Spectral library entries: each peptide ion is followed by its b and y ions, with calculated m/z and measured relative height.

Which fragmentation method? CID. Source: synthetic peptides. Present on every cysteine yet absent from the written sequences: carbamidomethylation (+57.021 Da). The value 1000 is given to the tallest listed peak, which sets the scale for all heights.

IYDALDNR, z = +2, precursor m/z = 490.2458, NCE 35
{175.119, 5} y1
{259.140, 1} y4++
{277.155, 236} b2
{289.162, 103} y2
{294.659, 1} y5++
{352.172, 3} y6++
{392.182, 131} b3
{404.189, 176} y3
{433.704, 20} y7++
{463.219, 92} b4
{517.273, 163} y4
{576.303, 88} b5
{588.310, 167} y5
{691.330, 68} b6
{703.337, 1000} y6
{805.373, 5} b7
{866.400, 93} y7

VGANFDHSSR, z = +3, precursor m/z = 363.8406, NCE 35
{157.097, 54} b2
{175.095, 6} y3++
{175.119, 6} y1
{228.134, 10} b3
{243.625, 28} y4++
{262.151, 5} y2
{301.138, 12} y5++
{342.177, 6} b4
{349.183, 51} y3
{371.169, 2} b7++
{374.672, 18} y6++
{414.685, 5} b8++
{431.694, 67} y7++
{458.201, 33} b9++
{467.212, 375} y8++
{489.246, 10} b5
{495.723, 1000} y9++
{601.269, 7} y5
{604.273, 5} b6
{748.337, 4} y6
{862.380, 1} y7

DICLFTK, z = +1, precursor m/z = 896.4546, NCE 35
{389.149, 823} b3
{395.229, 498} y3
{502.233, 510} b4
{508.313, 323} y4
{649.301, 415} b5
{668.344, 662} y5
{750.349, 397} b6
{781.428, 1000} y6

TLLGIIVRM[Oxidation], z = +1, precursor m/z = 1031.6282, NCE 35
{322.154, 15} y2
{328.223, 3} b3
{385.245, 36} b4
{421.223, 14} y3
{498.329, 97} b5
{534.307, 6} y4
{611.413, 114} b6
{647.391, 8} y5
{704.412, 22} y6
{710.481, 82} b7
{817.496, 32} y7
{866.582, 1000} b8
{930.581, 16} y8

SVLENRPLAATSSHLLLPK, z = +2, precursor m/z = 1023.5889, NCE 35
{300.192, 1} b3
{357.250, 13} y3
{429.234, 1} b4
{470.334, 16} y4
{490.780, 1} b9++
{498.298, 1} y9++
{526.298, 4} b10++
{543.277, 1} b5
{569.335, 1} y11++
{583.418, 13} y5
{620.338, 1} b12++
{625.877, 4} y12++
{663.854, 3} b13++
{674.403, 4} y13++
{699.378, 31} b6
{720.477, 7} y6
{732.384, 231} b14++
{752.454, 31} y14++
{788.926, 579} b15++
{796.431, 1} b7
{807.509, 7} y7
{809.475, 92} y15++
{845.468, 1000} b16++
{894.541, 22} y8
{902.010, 944} b17++
{909.515, 18} b8
{930.539, 9} y17++
{950.536, 23} b18++
{980.552, 27} b9
{995.588, 10} y9
{1051.589, 26} b10
{1066.625, 8} y10
{1137.663, 5} y11
{1152.637, 22} b11
{1239.669, 22} b12
{1250.747, 1} y12
{1326.701, 49} b13
{1347.799, 31} y13
{1463.760, 25} b14
{1503.901, 3} y14
{1576.844, 41} b15
{1617.943, 2} y15
{1689.928, 63} b16
{1746.986, 1} y16
{1803.012, 63} b17

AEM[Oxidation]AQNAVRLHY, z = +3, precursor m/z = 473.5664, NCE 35
{160.074, 1} y2++
{182.081, 114} y1
{201.087, 401} b2
{294.666, 11} y4++
{319.140, 38} y2
{344.200, 40} y5++
{348.122, 95} b3
{379.719, 80} y6++
{419.159, 107} b4
{432.224, 65} y3
{436.741, 246} y7++
{494.237, 23} b9++
{500.770, 300} y8++
{536.288, 1000} y9++
{547.218, 32} b5
{550.779, 14} b10++
{588.325, 66} y4
{619.309, 177} b11++
{661.261, 26} b6
{674.327, 84} y11++
{687.394, 51} y5
{732.298, 10} b7
{758.431, 14} y6
{831.367, 4} b8
{872.474, 21} y7
{987.468, 2} b9
{1000.532, 3} y8
{1071.569, 1} y9
{1100.552, 15} b10

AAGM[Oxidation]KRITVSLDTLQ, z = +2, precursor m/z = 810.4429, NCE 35
{260.160, 25} y2
{347.138, 6} b4
{361.208, 26} y3
{372.713, 3} b7++
{423.237, 2} b8++
{472.771, 17} b9++
{475.233, 12} b5
{476.235, 38} y4
{516.287, 30} b10++
{572.829, 61} b11++
{589.319, 30} y5
{630.342, 361} b12++
{631.334, 78} b6
{637.377, 48} y11++
{676.351, 103} y6
{680.866, 213} b13++
{710.895, 38} y12++
{737.408, 1000} b14++
{739.406, 75} y13++
{744.419, 107} b7
{774.924, 57} y14++
{775.420, 57} y7
{845.466, 87} b8
{876.467, 21} y8
{944.535, 354} b9
{989.551, 11} y9
{1031.567, 59} b10
{1144.651, 176} b11
{1145.652, 98} y10
{1259.678, 160} b12
{1273.747, 23} y11
{1360.725, 44} b13
{1473.809, 55} b14
{1477.804, 1} y13
{1548.841, 1} y14

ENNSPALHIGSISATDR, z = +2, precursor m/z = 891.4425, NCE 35
{290.146, 12} y2
{358.136, 11} b3
{391.194, 45} y3
{432.204, 3} b8++
{445.168, 20} b4
{460.246, 3} y9++
{462.231, 76} y4
{517.257, 3} b10++
{528.775, 69} y10++
{542.221, 19} b5
{549.263, 244} y5
{585.317, 26} y11++
{613.258, 23} b6
{620.836, 16} y12++
{660.831, 43} b13++
{662.347, 108} y6
{669.362, 364} y13++
{696.349, 15} b14++
{712.878, 197} y14++
{726.342, 63} b7
{749.379, 150} y7
{769.900, 167} y15++
{804.387, 24} b16++
{806.400, 1000} y8
{826.921, 124} y16++
{863.401, 321} b8
{919.484, 540} y9
{976.485, 373} b9
{1033.506, 53} b10
{1056.543, 763} y10
{1120.538, 34} b11
{1169.627, 197} y11
{1233.622, 90} b12
{1240.664, 88} y12
{1320.654, 50} b13
{1337.717, 321} y13
{1391.691, 39} b14
{1424.749, 32} y14
{1538.792, 13} y15
{1607.766, 136} b16

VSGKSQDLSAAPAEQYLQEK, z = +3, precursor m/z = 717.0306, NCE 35
{230.132, 12} b5++
{244.129, 11} b3
{259.153, 6} y4++
{276.155, 21} y2
{294.161, 3} b6++
{372.224, 27} b4
{404.214, 88} y3
{408.217, 26} b8++
{451.733, 34} b9++
{459.256, 24} b5
{469.235, 32} y7++
{487.251, 86} b10++
{504.753, 32} y8++
{517.298, 57} y4
{522.770, 325} b11++
{553.280, 1000} y9++
{571.296, 79} b12++
{587.315, 32} b6
{588.798, 138} y10++
{606.815, 49} b13++
{624.317, 64} y11++
{667.833, 63} y12++
{671.336, 74} b14++
{680.361, 100} y5
{702.342, 53} b7
{724.375, 3} y13++
{735.365, 51} b15++
{781.888, 8} y14++
{808.420, 92} y6
{815.426, 75} b8
{816.897, 98} b16++
{873.439, 239} b17++
{889.434, 7} y16++
{902.458, 41} b9
{937.463, 165} y7
{937.468, 165} b18++
{953.481, 10} y17++
{973.495, 85} b10
{981.992, 10} y18++
{1001.989, 103} b19++
{1008.500, 35} y8
{1025.508, 2} y19++
{1044.532, 397} b11
{1105.552, 777} y9
{1141.585, 2} b12
{1176.589, 52} y10
{1212.622, 7} b13
{1247.627, 21} y11
{1334.659, 5} y12
{1341.664, 1} b14

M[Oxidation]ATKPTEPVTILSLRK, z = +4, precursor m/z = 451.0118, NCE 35
{139.438, 1} y3+++
{147.113, 24} y1
{152.111, 1} y2++
{168.448, 1} y4+++
{206.143, 1} y5+++
{219.080, 41} b2
{224.615, 4} b4++
{243.838, 9} y6+++
{252.169, 22} y4++
{273.141, 11} b5++
{277.520, 7} y7+++
{303.214, 14} y2
{308.711, 75} y5++
{310.543, 28} y8+++
{320.127, 17} b3
{323.665, 13} b6++
{342.894, 479} y9+++
{365.253, 41} y6++
{388.186, 84} b7++
{416.298, 159} y3
{419.591, 124} y11+++
{448.222, 1} b4
{465.311, 35} y8++
{486.247, 31} b9++
{494.640, 69} y13+++
{503.330, 234} y4
{513.837, 1000} y9++
{528.322, 443} y14+++
{536.771, 101} b10++
{545.275, 25} b5
{552.001, 325} y15+++
{552.311, 325} b15+++
{578.358, 57} y10++
{593.313, 18} b11++
{616.414, 103} y5
{628.882, 38} y11++
{646.323, 12} b6
{649.855, 13} b12++
{677.409, 228} y12++
{693.371, 8} b13++
{729.498, 13} y6
{741.456, 5} y13++
{775.365, 41} b7
{791.980, 2} y14++
{827.499, 1} y15++
{830.546, 12} y7
{872.418, 1} b8
{929.614, 1} y8
{971.487, 4} b9
{1026.667, 1} y9
{1072.534, 4} b10

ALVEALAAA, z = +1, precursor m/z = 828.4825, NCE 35
{284.197, 3} b3
{345.213, 1} y4
{413.239, 9} b4
{416.250, 4} y5
{484.277, 36} b5
{545.293, 7} y6
{597.361, 139} b6
{644.361, 6} y7
{668.398, 439} b7
{739.435, 1000} b8
{757.445, 27} y8

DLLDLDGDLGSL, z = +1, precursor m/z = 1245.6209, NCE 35
{457.229, 38} b4
{561.288, 45} y6
{570.313, 56} b5
{676.315, 84} y7
{685.340, 86} b6
{742.362, 124} b7
{789.399, 133} y8
{857.389, 383} b8
{904.426, 85} y9
{970.473, 613} b9
{1017.510, 101} y10
{1027.494, 383} b10
{1114.526, 1000} b11

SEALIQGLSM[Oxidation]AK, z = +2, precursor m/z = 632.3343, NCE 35
{217.082, 127} b2
{218.150, 59} y2
{288.119, 319} b3
{365.185, 217} y3
{375.694, 6} y7++
{401.203, 374} b4
{432.236, 21} y8++
{452.217, 648} y4
{488.778, 22} y9++
{514.287, 476} b5
{524.297, 194} y10++
{565.301, 121} y5
{622.323, 855} y6
{642.346, 91} b6
{699.367, 83} b7
{750.381, 1000} y7
{812.451, 384} b8
{863.466, 657} y8
{899.483, 172} b9
{976.550, 142} y9
{1046.519, 118} b10
{1047.587, 187} y10
{1117.556, 179} b11
{1176.629, 1} y11